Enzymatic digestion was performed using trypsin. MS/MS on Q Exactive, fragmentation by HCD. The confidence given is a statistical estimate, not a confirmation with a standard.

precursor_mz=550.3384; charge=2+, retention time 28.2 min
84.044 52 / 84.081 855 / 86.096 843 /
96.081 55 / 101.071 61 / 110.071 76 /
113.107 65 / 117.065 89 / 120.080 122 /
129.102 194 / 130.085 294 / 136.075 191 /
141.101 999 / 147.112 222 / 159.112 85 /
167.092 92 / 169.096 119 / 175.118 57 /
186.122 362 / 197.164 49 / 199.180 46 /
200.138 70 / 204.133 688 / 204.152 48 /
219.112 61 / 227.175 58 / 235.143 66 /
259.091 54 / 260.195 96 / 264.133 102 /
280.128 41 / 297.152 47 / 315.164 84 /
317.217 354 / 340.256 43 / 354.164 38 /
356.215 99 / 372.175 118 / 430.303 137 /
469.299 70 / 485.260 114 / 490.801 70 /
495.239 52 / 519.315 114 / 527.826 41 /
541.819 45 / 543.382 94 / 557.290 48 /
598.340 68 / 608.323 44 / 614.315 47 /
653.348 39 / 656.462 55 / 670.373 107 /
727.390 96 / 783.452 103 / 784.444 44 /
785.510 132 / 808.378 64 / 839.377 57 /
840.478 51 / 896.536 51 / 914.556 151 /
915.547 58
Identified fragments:
- y1, 147.11
- y2, 260.20
- y6, 785.51
- y7, 914.56
- b2, 315.16
- b5, 727.39
- b6, 840.48
- y1-H2O, 129.10
- y1-NH3, 130.09
- y7-H2O, 896.54
- b2-H2O, 297.15
- p-NH3++, 541.82
- imm(E-H2O), 84.04
- imm(K-NH3), 84.08
- imm(L/I), 86.10
- imm(H), 110.07
- imm(F), 120.08
First choice: K(+57.02)EFKHILK - 65% or (+57.02)-KEFKHILK - 25%